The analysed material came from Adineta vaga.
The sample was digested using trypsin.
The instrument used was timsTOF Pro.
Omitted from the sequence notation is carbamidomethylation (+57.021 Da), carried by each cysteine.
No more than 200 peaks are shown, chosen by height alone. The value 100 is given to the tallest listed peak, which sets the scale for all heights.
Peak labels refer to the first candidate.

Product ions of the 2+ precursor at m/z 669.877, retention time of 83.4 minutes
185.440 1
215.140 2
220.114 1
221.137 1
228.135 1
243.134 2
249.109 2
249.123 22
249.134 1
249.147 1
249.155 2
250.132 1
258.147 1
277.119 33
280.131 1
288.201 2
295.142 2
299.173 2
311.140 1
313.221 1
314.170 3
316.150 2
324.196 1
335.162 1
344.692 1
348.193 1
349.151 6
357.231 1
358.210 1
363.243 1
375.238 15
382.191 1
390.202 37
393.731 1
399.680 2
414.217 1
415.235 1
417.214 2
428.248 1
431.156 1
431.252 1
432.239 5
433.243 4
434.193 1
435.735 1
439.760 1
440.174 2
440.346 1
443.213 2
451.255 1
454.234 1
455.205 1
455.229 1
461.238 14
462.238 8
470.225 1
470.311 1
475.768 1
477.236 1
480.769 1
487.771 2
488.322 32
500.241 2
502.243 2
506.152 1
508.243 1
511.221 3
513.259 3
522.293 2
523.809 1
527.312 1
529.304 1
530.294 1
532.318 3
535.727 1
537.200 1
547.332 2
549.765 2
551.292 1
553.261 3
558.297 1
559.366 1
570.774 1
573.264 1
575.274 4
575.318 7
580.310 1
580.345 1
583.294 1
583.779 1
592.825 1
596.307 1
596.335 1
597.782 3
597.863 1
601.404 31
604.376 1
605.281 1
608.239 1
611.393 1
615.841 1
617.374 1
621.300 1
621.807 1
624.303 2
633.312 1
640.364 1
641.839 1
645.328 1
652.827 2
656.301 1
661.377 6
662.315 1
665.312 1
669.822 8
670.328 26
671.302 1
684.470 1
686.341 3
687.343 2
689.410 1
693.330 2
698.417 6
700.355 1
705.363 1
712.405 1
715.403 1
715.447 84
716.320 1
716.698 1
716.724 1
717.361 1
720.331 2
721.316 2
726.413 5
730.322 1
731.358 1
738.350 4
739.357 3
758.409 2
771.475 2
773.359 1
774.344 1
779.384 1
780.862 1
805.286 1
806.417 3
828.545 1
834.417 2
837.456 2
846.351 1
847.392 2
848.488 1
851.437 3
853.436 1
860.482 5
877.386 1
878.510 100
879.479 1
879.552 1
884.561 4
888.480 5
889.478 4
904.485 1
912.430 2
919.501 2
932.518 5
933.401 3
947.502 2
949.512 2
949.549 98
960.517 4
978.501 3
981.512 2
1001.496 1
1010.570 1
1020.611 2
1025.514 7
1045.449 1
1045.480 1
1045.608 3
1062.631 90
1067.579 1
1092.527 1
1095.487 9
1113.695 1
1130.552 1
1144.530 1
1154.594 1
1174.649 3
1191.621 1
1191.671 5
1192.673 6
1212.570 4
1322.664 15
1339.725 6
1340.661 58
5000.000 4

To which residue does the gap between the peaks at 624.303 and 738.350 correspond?
With a residue mass of 114.043, asparagine (N) matches the gap of 114.047.

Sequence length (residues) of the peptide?
It has 11 residues.

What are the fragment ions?
288.20	y2 +LR
375.24	y3 +S
488.32	y4 +L
601.40	y5 +L
715.45	y6 +N
878.51	y7 +Y
439.76	y7++
949.55	y8 +A
1062.63	y9 +L
1191.67	y10 +E
596.34	y10++
277.12	b2 +FE
390.20	b3 +L
461.24	b4 +A
624.30	b5 +Y
738.35	b6 +N
851.44	b7 +L
357.23	y3-H2O
358.21	y3-NH3
470.31	y4-H2O
698.42	y6-NH3
431.25	y7-NH3++
932.52	y8-NH3
1045.61	y9-NH3
1174.65	y10-NH3
720.33	b6-H2O
721.32	b6-NH3
834.42	b7-NH3
947.50	b8-NH3
249.12	a2
433.24	a4
596.31	a5
215.14	EL-CO internal
228.14	NL internal
243.13	EL internal
314.17	ELA internal
348.19	LAY internal
349.15	AYN internal
428.25	NLLS internal
462.24	LAYN internal
477.24	ELAY internal
739.36	b6 13C
1192.67	y10 13C

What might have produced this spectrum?
FELAYNLLSLR (very high)

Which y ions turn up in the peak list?
y2, y3, y4, y5, y6, y7, y8, y9 and y10.

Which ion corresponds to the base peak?
Peak at m/z 878.510, assigned y7: the last 7 residues (YNLLSLR), charge 1+.

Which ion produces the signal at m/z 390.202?
It is b3 at m/z 390.202: the first 3 residues (FEL), charge 1+.